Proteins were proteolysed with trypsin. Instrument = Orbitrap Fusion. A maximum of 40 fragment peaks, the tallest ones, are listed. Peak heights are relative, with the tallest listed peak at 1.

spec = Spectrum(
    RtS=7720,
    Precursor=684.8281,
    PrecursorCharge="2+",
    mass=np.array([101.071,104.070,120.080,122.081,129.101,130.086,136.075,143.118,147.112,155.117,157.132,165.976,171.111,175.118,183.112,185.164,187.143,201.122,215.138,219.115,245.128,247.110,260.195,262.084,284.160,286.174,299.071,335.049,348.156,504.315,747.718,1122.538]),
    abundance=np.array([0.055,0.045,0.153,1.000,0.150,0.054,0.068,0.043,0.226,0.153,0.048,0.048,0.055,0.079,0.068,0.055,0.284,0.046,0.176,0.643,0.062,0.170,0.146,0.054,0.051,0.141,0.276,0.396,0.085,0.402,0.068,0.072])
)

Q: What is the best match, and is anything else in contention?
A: M(+15.99)VTC(+57.02)EIDPFLK 99%

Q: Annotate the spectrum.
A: y1 (147.112), y2 (260.195), y4 (504.315), y9 (1122.538), b2 (247.110), b3 (348.156), y1-H2O (129.101), y1-NH3 (130.086), b2-CH4SO (183.112), b3-CH4SO (284.160), a2 (219.115), imm. F (120.080)

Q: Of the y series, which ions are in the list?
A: y1, y2, y4 and y9.

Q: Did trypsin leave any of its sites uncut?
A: No, none.

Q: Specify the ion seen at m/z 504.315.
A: That's y4 at m/z 504.315, in other words the last 4 residues (PFLK), charge 1+.